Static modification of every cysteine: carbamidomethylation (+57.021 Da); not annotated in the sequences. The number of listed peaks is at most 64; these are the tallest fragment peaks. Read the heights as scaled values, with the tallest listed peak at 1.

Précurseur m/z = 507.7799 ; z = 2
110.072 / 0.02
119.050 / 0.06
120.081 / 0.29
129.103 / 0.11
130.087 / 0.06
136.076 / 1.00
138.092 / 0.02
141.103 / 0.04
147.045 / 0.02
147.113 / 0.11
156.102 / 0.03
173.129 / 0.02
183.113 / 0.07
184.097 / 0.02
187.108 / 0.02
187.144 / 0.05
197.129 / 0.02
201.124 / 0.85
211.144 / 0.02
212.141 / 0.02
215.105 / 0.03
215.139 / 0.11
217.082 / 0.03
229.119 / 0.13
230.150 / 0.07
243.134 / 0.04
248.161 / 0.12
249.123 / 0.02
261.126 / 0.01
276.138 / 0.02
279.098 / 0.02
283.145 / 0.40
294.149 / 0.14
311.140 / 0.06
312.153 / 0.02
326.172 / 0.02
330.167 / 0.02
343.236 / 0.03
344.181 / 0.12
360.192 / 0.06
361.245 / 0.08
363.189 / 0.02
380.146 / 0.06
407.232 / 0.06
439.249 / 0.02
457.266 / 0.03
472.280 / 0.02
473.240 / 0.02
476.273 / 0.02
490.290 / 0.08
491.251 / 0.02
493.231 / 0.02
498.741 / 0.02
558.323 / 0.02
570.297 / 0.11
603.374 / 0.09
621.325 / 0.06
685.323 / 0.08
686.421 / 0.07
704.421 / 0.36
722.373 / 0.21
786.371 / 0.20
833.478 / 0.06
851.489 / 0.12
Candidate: YFTLEITK (99%)
PTMs: none
Elemental formula: C49H75N9O14
Calculated mass: 1013.5433 Da
Explained intensity: 57%
Bonds covered: 7 of 7
Order not shown by the fragments: none
Annotated peaks:
120.081: immonium F
129.103: y1-H2O
130.087: y1-NH3
136.076: immonium Y
147.113: y1
187.144: internal-TL-CO
197.129: internal-TL-H2O
215.139: internal-TL
230.150: y2-H2O
243.134: internal-LE
248.161: y2
249.123: internal-FT
283.145: a2
311.140: b2
326.172: internal-TLE-H2O
343.236: y3-H2O
344.181: internal-TLE
361.245: y3
457.266: internal-TLEI
472.280: y4-H2O
490.290: y4
491.251: internal-FTLE
603.374: y5
704.421: y6
833.478: y7-H2O
851.489: y7

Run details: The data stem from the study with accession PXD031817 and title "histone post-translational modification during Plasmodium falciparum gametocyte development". The origin of the sample is Plasmodium falciparum 3D7. Conditions of this sample: strain: 3D7; material: gametocytes; extract: acid-extracted histones, in-gel digest. The peptides result from digestion with trypsin. MS instrument: Q Exactive Plus.